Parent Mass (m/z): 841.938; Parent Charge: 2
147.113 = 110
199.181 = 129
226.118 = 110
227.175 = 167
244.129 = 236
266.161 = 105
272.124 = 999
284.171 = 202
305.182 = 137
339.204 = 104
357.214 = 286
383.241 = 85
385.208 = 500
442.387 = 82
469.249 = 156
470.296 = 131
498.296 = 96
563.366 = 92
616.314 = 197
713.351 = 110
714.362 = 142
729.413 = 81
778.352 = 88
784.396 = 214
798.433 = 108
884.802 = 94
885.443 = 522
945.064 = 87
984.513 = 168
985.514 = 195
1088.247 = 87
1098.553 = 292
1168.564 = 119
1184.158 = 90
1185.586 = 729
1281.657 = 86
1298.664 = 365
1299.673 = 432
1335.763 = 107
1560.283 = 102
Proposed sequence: N(deam)GVILSNVTASQDVHK (prob. 0.95)
Modified residues: deamidation on N1 | Formula: C71H119N21O26 | Matched intensity: 77% | Protein: tRNA N6-adenosine threonylcarbamoyltransferase (tsaD, A0A1P8JN49) | Residues: 26-41 | Taxon: Prevotella intermedia | Neutral mass: 1681.861 Da
Fragment annotation: 147.11: y1 | 199.18: IL-CO internal | 227.18: IL internal | 244.13: a3 | 266.16: y2-H2O | 272.12: b3 | 284.17: y2 | 357.21: a4 | 383.24: y3 | 385.21: b4 | 470.30: a5 | 498.30: b5 | 713.35: y6 | 784.40: y7 | 798.43: b8 | 885.44: y8 | 984.51: y9 | 985.51: y9+i | 1098.55: y10 | 1185.59: y11 | 1281.66: y12-NH3 | 1298.66: y12 | 1299.67: y12+i

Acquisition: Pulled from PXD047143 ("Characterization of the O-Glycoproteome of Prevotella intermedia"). The origin of the sample is Prevotella intermedia ATCC 25611 = DSM 20706. Recorded for this sample: strain: ATCC 25611. Cleaved with trypsin. Mass spectrometer used: Orbitrap Fusion Lumos.